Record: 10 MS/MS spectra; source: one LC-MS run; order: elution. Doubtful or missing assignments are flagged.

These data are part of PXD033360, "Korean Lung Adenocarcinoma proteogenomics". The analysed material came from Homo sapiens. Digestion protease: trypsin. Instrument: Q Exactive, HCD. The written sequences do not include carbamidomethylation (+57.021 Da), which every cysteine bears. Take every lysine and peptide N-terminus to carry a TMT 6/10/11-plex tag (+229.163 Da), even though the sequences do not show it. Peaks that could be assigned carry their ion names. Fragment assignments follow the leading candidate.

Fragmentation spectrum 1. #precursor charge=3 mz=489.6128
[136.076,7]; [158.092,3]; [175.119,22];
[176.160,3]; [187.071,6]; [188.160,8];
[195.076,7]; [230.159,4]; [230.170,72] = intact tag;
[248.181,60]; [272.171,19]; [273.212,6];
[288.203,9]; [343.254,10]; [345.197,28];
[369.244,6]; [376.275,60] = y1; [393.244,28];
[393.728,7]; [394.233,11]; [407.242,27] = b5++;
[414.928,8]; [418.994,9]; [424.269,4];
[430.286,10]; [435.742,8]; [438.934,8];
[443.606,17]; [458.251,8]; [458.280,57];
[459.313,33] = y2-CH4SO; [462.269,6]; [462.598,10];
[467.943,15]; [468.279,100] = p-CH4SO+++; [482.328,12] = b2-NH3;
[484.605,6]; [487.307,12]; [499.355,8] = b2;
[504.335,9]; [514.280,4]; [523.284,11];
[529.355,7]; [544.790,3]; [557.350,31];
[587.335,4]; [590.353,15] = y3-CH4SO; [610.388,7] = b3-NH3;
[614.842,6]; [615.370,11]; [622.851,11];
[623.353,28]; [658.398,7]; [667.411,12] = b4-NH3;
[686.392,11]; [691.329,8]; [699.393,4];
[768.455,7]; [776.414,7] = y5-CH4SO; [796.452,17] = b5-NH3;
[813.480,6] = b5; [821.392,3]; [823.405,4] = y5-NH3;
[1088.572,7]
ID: RLQGEMM[+15.9949]K
Estimated probability: 50%
Alternatives: RLQGEM[+15.9949]MK (40%)
Localization is not certain.
Organism: Homo sapiens; Observed mass: 1465.817 Da

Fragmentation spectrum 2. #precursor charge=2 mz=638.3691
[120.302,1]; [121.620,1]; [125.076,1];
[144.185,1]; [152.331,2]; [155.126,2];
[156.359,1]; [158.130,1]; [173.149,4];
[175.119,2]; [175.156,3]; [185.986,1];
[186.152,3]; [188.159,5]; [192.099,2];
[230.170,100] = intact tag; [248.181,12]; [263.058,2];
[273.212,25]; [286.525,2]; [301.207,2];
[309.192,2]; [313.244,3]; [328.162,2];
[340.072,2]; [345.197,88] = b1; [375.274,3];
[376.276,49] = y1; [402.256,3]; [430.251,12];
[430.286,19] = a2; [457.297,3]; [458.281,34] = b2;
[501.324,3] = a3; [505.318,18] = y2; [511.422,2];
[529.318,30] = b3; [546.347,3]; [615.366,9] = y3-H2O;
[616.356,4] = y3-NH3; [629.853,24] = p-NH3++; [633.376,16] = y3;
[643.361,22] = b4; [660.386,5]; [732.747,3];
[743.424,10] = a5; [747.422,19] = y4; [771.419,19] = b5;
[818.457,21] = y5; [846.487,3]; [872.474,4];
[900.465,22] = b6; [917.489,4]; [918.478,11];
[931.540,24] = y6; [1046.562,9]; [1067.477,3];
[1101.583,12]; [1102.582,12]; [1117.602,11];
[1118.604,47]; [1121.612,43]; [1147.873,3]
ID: DIANQEK
Estimated probability: 99%
Alternatives: nothing close
Modifications: only the fixed ones; Chemical formula: C49[13C]8H96N12[15N]2O18; Bond coverage: 6 of 6; Organism: Homo sapiens; Observed mass: 1274.724 Da

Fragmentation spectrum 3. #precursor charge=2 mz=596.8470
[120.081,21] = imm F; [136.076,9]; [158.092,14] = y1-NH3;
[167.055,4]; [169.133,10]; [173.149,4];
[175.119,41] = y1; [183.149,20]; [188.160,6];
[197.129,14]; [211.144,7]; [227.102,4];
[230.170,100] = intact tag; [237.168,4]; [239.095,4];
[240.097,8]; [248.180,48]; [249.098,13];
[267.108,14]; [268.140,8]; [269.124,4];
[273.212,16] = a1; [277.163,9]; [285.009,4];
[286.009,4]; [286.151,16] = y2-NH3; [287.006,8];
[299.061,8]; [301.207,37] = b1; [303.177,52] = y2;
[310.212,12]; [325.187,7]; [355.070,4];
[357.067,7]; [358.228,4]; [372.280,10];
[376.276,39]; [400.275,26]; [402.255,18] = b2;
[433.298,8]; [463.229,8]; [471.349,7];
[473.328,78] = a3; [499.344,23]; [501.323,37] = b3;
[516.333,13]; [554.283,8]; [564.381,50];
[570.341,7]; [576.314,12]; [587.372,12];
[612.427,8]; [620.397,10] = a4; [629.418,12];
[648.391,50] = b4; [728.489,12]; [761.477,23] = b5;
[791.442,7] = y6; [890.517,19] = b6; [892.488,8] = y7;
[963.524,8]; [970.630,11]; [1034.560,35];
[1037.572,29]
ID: ATVFLEQR
Estimated probability: 99%
Alternatives: nothing close
Modifications: only the fixed ones; Chemical formula: C51[13C]4H90N13[15N]O15; Bond coverage: 7 of 7; Organism: Homo sapiens; Observed mass: 1191.679 Da

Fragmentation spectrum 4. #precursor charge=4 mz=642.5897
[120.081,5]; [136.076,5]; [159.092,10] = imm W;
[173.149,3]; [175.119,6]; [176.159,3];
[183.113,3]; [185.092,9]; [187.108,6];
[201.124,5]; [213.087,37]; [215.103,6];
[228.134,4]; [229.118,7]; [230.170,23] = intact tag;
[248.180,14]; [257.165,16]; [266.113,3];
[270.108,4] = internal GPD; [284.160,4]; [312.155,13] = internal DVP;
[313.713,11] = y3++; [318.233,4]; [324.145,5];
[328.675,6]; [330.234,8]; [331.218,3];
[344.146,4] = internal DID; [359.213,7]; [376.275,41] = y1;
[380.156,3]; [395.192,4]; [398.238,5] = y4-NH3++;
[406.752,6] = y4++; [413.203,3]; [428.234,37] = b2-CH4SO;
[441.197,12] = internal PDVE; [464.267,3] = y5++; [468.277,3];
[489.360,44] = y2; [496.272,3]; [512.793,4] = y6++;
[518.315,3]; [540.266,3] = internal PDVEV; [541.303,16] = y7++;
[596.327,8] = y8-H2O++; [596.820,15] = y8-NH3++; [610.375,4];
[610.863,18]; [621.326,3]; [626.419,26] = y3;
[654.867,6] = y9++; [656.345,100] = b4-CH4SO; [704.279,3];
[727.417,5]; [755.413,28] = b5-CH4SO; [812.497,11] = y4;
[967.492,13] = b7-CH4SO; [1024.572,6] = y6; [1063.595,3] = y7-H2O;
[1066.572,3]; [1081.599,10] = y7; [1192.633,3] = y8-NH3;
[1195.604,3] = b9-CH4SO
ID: M[+15.9949]DIDVPDVEVQGPDWHLK
Estimated probability: 90%
Alternatives: nothing close
Modifications: oxidation on M1; Chemical formula: C109[13C]8H181N25[15N]2O35S; Bond coverage: 8 of 17; Organism: Homo sapiens; Observed mass: 2566.330 Da

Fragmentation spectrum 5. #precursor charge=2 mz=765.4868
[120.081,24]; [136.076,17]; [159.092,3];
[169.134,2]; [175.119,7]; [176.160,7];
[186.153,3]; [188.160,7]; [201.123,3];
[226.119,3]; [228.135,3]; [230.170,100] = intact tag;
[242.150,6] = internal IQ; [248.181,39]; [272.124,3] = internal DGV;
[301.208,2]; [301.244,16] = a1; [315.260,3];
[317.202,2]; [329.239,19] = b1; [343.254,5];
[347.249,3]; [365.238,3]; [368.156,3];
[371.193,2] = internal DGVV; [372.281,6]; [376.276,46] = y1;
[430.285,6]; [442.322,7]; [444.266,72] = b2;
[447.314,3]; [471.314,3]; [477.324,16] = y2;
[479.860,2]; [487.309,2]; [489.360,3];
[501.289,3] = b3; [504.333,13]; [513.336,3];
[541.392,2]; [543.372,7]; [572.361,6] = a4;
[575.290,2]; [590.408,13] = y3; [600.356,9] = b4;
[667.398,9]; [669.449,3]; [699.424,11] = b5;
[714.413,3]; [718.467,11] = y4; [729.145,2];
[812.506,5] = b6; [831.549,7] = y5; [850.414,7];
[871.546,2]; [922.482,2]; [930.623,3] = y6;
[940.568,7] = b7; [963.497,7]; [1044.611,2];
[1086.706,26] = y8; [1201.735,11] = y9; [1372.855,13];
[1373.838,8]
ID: VDGVVIQLTK
Estimated probability: 99%
Alternatives: nothing close
Modifications: only the fixed ones; Chemical formula: C64[13C]8H126N14[15N]2O19; Bond coverage: 9 of 9; Organism: Homo sapiens; Observed mass: 1528.959 Da

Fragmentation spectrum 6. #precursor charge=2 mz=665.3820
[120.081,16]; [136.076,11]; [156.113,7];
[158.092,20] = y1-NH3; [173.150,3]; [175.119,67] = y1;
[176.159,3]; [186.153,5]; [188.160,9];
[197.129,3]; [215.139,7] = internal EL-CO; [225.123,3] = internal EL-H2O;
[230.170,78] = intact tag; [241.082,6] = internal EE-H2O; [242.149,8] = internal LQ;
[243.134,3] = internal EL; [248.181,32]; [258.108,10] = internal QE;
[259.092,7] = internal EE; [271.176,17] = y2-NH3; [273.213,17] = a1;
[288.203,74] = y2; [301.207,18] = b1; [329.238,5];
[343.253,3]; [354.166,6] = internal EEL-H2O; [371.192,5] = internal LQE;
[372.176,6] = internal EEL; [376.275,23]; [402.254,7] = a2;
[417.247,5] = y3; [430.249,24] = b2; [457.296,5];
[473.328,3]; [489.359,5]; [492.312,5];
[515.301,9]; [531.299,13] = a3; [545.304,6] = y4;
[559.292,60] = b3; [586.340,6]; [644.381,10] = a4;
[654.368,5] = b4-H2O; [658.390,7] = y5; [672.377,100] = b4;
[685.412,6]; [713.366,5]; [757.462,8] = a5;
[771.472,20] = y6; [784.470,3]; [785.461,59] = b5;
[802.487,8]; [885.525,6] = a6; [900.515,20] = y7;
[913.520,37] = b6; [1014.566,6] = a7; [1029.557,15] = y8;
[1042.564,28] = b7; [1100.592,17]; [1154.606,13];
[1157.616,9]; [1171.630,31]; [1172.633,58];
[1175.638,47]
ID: AEELLQELR
Estimated probability: 99%
Alternatives: nothing close
Modifications: only the fixed ones; Chemical formula: C55[13C]4H101N14[15N]O19; Bond coverage: 8 of 8; Organism: Homo sapiens; Observed mass: 1328.749 Da

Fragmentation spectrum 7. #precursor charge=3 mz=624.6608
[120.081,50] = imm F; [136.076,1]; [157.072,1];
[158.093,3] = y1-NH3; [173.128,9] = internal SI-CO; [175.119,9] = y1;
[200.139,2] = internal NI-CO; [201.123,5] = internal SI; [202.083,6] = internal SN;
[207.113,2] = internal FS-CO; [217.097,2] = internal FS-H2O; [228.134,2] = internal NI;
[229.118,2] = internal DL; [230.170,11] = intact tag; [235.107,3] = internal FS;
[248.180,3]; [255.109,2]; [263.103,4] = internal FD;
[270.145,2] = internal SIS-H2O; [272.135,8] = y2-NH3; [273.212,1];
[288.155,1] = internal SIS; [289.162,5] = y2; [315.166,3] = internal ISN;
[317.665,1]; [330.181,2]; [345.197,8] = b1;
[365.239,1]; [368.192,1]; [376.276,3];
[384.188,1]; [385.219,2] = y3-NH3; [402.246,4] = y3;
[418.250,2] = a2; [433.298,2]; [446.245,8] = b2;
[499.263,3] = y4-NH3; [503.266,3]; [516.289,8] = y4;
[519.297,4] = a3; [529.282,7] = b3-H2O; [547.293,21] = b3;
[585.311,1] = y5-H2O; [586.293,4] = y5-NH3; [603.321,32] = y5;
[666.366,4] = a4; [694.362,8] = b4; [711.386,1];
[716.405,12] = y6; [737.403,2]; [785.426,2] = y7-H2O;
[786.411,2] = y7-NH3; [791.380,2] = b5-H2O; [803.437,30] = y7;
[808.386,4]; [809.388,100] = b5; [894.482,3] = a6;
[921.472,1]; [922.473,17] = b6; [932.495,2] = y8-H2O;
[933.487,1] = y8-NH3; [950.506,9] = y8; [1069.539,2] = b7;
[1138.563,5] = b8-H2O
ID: DTTFDLFSISNINR
Estimated probability: 99%
Alternatives: nothing close
Modifications: only the fixed ones; Chemical formula: C80[13C]4H131N20[15N]O27; Bond coverage: 13 of 13; Organism: Homo sapiens; Observed mass: 1870.961 Da

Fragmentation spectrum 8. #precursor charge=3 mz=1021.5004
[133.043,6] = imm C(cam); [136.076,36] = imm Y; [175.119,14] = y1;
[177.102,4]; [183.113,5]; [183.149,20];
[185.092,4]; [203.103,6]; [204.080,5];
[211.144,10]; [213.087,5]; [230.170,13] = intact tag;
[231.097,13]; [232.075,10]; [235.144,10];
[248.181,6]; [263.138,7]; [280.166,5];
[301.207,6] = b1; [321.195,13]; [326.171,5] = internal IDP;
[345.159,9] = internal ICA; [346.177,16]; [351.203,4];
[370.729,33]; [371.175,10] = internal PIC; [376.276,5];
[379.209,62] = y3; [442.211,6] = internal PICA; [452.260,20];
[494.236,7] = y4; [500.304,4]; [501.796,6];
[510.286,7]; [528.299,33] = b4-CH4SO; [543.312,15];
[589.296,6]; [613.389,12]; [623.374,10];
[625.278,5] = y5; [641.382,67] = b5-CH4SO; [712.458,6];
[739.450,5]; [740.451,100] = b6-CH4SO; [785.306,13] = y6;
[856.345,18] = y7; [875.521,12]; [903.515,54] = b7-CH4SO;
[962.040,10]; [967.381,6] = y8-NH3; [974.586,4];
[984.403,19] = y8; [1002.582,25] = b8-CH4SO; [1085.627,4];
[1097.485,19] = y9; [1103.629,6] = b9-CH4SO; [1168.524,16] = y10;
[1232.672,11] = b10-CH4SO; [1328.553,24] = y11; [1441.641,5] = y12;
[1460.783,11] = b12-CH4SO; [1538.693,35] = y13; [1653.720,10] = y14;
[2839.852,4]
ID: AM[+15.9949]GSIVYVTEIDPICALQACMDGFR
Estimated probability: 60%
Alternatives: AM[+15.9949]GSIVVYTEIDPICALQACMDGFR (30%)
Two adjacent residues could be the other way round.
Observed mass: 3061.479 Da

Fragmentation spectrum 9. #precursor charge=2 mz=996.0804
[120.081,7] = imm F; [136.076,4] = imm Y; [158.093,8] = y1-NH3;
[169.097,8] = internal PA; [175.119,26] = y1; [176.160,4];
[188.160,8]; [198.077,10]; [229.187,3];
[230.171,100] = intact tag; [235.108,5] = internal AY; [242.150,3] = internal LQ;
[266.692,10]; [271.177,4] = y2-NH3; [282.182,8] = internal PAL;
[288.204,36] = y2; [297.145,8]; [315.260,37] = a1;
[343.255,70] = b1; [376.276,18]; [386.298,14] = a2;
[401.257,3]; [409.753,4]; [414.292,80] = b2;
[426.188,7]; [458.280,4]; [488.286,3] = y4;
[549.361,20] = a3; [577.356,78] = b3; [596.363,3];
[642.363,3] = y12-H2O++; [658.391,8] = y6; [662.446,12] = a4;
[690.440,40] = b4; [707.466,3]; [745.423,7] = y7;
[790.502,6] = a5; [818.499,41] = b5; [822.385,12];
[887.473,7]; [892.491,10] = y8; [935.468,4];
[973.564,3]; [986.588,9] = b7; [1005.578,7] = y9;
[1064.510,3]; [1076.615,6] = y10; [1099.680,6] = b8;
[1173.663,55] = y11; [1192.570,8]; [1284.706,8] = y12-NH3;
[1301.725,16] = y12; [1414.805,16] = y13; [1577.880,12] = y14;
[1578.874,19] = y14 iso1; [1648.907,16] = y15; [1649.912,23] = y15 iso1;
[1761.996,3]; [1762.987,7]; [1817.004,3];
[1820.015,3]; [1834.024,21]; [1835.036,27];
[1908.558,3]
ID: LAYLQPALFSGLAELR
Estimated probability: 99%
Alternatives: nothing close
Modifications: only the fixed ones; Chemical formula: C91[13C]4H152N21[15N]O24; Bond coverage: 13 of 15; Organism: Homo sapiens; Observed mass: 1990.146 Da

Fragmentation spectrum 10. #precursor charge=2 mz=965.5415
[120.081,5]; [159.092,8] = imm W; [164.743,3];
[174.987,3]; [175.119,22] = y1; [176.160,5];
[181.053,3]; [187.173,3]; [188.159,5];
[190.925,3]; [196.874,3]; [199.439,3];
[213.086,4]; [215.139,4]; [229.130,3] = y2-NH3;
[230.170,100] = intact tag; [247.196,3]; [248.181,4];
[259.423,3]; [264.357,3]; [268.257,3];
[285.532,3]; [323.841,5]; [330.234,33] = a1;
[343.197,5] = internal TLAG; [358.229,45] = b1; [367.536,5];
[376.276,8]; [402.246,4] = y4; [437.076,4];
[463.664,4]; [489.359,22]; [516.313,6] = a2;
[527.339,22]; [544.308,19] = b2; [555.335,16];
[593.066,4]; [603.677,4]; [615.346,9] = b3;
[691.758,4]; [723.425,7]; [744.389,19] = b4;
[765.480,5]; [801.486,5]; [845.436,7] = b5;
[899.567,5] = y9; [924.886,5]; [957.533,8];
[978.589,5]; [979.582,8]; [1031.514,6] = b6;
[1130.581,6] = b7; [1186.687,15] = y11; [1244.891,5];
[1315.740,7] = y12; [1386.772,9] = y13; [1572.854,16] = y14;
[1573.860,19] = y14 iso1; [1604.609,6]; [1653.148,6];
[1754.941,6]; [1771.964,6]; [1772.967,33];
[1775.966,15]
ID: QWAETWVLTLAGVAR
Estimated probability: 99%
Alternatives: nothing close
Modifications: only the fixed ones; Chemical formula: C87[13C]4H141N22[15N]O23; Bond coverage: 9 of 14; Organism: Homo sapiens; Observed mass: 1929.068 Da